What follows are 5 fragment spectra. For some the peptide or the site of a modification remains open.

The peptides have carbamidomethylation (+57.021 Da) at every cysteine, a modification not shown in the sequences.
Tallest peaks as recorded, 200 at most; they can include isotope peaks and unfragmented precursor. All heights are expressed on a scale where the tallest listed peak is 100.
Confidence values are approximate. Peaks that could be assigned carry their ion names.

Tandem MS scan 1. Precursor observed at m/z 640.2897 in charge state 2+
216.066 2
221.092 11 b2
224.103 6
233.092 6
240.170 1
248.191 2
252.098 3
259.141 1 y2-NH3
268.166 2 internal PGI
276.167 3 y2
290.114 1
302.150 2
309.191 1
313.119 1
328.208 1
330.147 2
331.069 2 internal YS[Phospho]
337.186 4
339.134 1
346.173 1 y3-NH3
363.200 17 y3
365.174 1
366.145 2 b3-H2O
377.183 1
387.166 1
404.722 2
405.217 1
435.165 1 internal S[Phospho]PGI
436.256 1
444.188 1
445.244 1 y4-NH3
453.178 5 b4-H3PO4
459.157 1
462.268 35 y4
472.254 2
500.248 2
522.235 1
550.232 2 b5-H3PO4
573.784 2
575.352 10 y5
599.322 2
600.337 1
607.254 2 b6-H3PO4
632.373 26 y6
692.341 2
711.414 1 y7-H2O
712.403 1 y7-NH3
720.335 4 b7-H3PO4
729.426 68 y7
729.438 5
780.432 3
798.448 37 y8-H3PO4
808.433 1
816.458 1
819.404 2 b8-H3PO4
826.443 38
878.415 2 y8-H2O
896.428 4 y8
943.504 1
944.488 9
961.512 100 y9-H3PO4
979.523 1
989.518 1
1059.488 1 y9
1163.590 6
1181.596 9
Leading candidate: GYYS[Phospho]PGIVSTR (high, 99%)
Mods: phosphorylation on S4
Precursor error: +0.2 ppm
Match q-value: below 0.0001
Residues whose order the peaks leave open: G1-Y2, T10-R11

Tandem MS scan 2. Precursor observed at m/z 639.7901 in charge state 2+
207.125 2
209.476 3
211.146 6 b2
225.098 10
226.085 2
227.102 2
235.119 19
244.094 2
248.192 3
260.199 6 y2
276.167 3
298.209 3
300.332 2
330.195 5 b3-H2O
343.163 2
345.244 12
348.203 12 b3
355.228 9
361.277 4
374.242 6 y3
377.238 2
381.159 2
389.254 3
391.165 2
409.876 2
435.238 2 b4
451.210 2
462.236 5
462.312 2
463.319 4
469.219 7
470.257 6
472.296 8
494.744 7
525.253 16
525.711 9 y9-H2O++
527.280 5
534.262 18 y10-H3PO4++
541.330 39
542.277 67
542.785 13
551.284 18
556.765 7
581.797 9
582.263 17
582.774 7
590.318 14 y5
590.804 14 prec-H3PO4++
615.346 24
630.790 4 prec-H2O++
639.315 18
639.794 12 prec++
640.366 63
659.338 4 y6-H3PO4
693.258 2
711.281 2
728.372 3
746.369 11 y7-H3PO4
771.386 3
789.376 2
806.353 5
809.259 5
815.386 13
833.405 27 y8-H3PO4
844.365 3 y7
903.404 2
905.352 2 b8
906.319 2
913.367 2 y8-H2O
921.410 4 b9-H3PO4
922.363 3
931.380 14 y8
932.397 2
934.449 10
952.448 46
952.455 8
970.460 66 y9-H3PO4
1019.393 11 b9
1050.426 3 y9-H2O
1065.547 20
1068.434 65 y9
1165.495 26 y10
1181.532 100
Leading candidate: LPHSSS[Phospho]SENIK (low, 60%) or LPHSS[Phospho]SSENIK (very low, 35%)
Positional isomers that this scan does not fully resolve.

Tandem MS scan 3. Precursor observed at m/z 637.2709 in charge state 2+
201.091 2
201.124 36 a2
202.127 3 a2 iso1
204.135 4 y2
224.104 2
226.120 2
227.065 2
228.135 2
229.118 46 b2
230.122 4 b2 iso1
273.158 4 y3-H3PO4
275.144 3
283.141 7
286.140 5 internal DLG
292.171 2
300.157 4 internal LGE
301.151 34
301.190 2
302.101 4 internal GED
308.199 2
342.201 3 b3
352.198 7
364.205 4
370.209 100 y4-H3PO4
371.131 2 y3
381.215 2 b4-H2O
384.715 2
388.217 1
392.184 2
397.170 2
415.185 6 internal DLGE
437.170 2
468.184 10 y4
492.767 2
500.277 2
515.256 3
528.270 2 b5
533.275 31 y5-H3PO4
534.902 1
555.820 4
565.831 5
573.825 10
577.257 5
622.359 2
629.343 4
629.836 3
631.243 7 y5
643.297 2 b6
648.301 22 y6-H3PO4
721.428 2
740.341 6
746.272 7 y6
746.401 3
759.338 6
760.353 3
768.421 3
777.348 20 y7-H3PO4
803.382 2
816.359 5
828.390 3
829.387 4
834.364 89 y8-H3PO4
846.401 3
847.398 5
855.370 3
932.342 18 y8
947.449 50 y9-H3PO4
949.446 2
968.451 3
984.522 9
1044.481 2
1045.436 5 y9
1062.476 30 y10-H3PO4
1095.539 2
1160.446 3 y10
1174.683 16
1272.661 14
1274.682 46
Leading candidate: LDLGEDYPS[Phospho]GK (high, 99%)
Mods: phosphorylation on S9
Precursor error: -0.2 ppm
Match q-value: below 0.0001
Residues whose order the peaks leave open: G4-E5, G10-K11

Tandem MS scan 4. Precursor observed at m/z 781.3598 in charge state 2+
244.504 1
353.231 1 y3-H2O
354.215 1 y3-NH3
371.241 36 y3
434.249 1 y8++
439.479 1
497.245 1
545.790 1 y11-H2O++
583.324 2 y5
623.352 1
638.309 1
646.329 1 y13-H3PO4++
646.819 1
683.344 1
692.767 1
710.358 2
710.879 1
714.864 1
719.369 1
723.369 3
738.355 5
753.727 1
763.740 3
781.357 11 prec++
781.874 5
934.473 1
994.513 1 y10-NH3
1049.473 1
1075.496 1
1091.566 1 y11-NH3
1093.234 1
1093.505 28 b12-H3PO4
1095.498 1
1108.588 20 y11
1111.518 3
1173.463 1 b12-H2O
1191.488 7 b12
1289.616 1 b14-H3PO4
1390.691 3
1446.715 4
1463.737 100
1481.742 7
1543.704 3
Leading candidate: TANS[Phospho]PGSGARPDPVR (fairly high, 85%)
Mods: phosphorylation on S4
Precursor error: +0.3 ppm
Residues whose order the peaks leave open: T1-S4, P5-S7, G8-R10, P11-D12, P13-R15

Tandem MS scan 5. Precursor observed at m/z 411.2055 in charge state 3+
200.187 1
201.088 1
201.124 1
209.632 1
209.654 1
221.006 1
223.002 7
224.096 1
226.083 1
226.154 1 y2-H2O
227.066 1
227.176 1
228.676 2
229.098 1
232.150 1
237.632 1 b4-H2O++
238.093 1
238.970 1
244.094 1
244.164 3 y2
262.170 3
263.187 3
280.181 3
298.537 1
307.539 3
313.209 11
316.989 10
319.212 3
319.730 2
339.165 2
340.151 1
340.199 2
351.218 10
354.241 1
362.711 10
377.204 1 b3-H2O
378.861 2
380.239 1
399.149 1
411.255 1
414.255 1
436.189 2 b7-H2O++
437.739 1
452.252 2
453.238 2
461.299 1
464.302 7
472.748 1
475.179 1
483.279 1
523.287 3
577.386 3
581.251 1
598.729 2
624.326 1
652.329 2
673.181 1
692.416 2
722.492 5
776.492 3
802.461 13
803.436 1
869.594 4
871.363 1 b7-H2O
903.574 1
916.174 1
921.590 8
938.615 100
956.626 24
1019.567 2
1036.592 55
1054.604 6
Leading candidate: HRTPMVS[Phospho]VPK (low, 45%) or HRT[Phospho]PMVSVPK (very low, 15%)
Positional isomers that this scan does not fully resolve.

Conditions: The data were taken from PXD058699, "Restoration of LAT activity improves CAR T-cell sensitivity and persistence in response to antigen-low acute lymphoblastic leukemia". organism=Homo sapiens. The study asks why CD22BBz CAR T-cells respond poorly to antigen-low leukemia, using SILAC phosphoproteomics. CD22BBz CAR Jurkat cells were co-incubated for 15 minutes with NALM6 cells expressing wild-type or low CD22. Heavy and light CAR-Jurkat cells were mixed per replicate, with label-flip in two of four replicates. The proteins were cleaved with trypsin. For these measurements the instrument was Q Exactive HF-X. Fragment peaks have been charge-reduced to 1+ wherever their charge could be determined.